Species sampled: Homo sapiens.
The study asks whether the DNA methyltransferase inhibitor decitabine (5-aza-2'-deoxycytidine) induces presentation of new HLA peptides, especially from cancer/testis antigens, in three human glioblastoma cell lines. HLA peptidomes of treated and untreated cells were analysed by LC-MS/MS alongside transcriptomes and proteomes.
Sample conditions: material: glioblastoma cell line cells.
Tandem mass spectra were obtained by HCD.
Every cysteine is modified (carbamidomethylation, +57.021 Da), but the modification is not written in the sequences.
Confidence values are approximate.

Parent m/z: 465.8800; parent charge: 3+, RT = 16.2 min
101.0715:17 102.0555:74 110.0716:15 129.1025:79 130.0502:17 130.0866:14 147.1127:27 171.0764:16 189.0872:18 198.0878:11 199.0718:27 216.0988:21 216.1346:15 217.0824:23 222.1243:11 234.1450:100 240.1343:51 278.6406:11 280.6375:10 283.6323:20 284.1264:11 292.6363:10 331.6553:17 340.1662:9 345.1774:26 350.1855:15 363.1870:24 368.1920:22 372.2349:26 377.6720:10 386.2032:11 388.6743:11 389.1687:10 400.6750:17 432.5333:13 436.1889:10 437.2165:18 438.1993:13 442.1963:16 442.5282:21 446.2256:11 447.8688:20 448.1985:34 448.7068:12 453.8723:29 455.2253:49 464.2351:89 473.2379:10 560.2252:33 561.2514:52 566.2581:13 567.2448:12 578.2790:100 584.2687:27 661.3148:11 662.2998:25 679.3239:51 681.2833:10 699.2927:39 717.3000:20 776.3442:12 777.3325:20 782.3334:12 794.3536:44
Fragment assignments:
147.1127 → y1 +K
234.1450 → y2 +S
363.1870 → y3 +E
464.2351 → y4 +T
578.2790 → y5 +N
679.3239 → y6 +T
340.1662 → y6++
794.3536 → y7 +D
386.2032 → b3 +EKQ
473.2379 → b4 +S
717.3000 → b6 +ED
129.1025 → y1-H2O
130.0866 → y1-NH3
216.1346 → y2-H2O
345.1774 → y3-H2O
446.2256 → y4-H2O
561.2514 → y5-NH3
280.6375 → y5-H2O++
661.3148 → y6-H2O
662.2998 → y6-NH3
331.6553 → y6-NH3++
776.3442 → y7-H2O
777.3325 → y7-NH3
388.6743 → y7-H2O++
389.1687 → y7-NH3++
240.1343 → b2-H2O
368.1920 → b3-H2O
455.2253 → b4-H2O
584.2687 → b5-H2O
292.6363 → b5-H2O++
699.2927 → b6-H2O
400.6750 → b7-H2O++
102.0555 → a1
189.0872 → internal SE-CO
198.0878 → internal QS-H2O
199.0718 → internal SE-H2O
216.0988 → internal QS
217.0824 → internal SE
101.0715 → imm(Q)
Ranked matches:
#1 EKQSEDTNTESK 99%
Modifications: none
Elemental formula: C54H90N16O27
Calculated mass: 1394.6161 Da
Precursor error: +1.5 ppm
Backbone bonds with an ion: 9 of 11
Protein match: Luc7-like protein 3 (LUC7L3, O95232)
Residues: 397-408
Taxon: Homo sapiens
Precursor neutral mass: 1394.618 Da
Order not shown by the fragments: E1-Q3